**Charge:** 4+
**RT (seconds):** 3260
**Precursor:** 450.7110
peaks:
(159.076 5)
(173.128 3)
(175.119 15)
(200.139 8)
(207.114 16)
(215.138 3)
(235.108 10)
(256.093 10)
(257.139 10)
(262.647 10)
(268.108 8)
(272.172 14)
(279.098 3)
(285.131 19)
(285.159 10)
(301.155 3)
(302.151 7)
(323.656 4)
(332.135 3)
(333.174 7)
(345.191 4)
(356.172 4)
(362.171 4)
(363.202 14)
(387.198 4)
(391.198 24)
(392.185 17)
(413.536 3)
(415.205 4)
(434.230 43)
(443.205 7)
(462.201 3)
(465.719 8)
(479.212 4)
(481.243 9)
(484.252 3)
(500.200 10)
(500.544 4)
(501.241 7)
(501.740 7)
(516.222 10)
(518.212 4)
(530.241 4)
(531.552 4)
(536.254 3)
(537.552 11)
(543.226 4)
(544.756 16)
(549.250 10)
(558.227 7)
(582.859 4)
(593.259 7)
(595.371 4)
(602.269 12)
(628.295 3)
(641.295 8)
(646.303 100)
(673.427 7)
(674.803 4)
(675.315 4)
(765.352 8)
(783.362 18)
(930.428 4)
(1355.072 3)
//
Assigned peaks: y3 +GEK at 333.174, y4 +T at 434.230, y5 +D at 549.250, y6 +P at 646.303, y6^2 at 323.656, y7 +H at 783.362, y7^2 at 392.185, y8 +F at 930.428, y8^2 at 465.719, y9^2 +A at 501.241, y10^2 +S at 544.756, y11^2 +D at 602.269, b2 +AK at 200.139, b3 +Y at 363.202, y6-H2O at 628.295, y7-H2O at 765.352, y11-H2O^2 at 593.259, b3-H2O at 345.191, b12-H2O^2 at 674.803, internal SA at 159.076, internal YA-CO at 207.114, internal YA at 235.108, internal YD at 279.098, internal AFH at 356.172, internal SAFH at 443.205, internal PDTGE at 500.200, y9^2 iso1 at 501.740
Proposed peptide: AKYAYDSAFHPDTGEK - confident, 99%
Mods: none
Calculated mass: 1798.8162 Da
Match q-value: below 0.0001
Protein's organism: Mus musculus
Precursor neutral mass: 1798.815 Da

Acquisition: Species sampled: Mus musculus. Lysates were immunoprecipitated with anti-phosphotyrosine beads, run on SDS-PAGE and digested in-gel with trypsin. Peptides were separated on a nanoLC C18 column (205 min gradient) and analysed on a Q Exactive in positive mode with data-dependent MS/MS. Conditions of this sample: strain: conditionally immortalized mouse podocyte line; material: differentiated podocytes (cultured cells); treatment: dasatinib; dose: 2 µM; time: 1 h treatment; extract: phosphotyrosine immunoprecipitation, in-gel trypsin digest. Enzyme used for proteolysis: trypsin. Note that the instrument was Q Exactive.